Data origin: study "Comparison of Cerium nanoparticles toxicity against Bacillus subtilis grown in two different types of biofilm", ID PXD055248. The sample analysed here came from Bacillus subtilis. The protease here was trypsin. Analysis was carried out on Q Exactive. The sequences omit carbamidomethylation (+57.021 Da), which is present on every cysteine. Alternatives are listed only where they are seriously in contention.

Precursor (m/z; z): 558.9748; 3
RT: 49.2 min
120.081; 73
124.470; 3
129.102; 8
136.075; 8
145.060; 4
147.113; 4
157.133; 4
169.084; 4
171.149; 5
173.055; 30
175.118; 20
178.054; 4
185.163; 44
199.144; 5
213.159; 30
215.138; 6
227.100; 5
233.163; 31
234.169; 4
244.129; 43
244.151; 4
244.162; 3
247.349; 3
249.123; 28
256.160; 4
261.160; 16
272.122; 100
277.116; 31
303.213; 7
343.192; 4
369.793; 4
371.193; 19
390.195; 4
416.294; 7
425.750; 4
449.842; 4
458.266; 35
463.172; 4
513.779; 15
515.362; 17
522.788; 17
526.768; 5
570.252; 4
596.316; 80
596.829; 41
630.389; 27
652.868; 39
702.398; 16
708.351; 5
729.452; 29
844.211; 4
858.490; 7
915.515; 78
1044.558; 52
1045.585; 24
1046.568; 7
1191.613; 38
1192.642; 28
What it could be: {"DGVVIFEGEVDVLKR": 0.99}
Modifications: none
Molecular formula: C75H123N19O24
Calculated mass: 1673.8988 Da
Error: +2.2 ppm
Matched intensity: 82%
Bond coverage: 13 of 14
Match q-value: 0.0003
Order not shown by the fragments: D1-G2
Ion assignments: 120.081 immonium F, 145.060 a2+, 171.149 int(VV-CO), 173.055 b2+, 175.118 y1+, 185.163 int(VI-CO), 199.144 int(VV), 213.159 int(VI), 233.163 int(IF-CO), 244.129 a3+, 249.123 int(FE-CO), 261.160 int(IF), 272.122 b3+, 277.116 int(FE), 303.213 y2+, 371.193 b4+, 416.294 y3+, 458.266 y8++, 513.779 y9-H2O++, 515.362 y4+, 522.788 y9++, 596.316 y10++, 630.389 y5+, 652.868 y11++, 702.398 y12++, 729.452 y6+, 858.490 y7+, 915.515 y8+, 1044.558 y9+, 1191.613 y10+